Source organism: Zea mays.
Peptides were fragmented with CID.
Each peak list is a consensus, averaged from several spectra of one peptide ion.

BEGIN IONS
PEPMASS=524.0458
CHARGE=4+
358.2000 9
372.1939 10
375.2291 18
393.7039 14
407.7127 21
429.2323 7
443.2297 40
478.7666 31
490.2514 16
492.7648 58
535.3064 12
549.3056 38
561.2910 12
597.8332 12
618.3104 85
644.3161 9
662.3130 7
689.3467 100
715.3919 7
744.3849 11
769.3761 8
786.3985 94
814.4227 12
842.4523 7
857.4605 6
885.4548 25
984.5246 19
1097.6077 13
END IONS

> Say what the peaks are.
375.2291 = y3 +LSR | 490.2514 = y4 +D | 561.2910 = y5 +A | 618.3104 = y6 +G | 689.3467 = y7 +A | 786.3985 = y8 +P | 393.7039 = y8++ | 372.1939 = b7++ | 814.4227 = b8 +A | 407.7127 = b8++ | 885.4548 = b9 +A | 443.2297 = b9++ | 984.5246 = b10 +V | 492.7648 = b10++ | 1097.6077 = b11 +L | 549.3056 = b11++ | 597.8332 = b12++ +P | 535.3064 = b17+++ | 358.2000 = y3-NH3 | 769.3761 = y8-NH3 | 857.4605 = a9

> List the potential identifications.
AAVLNHHAAVLPLPAGADLSR (99%)

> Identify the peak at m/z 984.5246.
The signal at m/z 984.5246 is annotated b10: the first 10 residues (AAVLNHHAAV), charge 1+.

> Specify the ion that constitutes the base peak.
At m/z 689.3467: y7, corresponding to the last 7 residues (AGADLSR), charge 1+.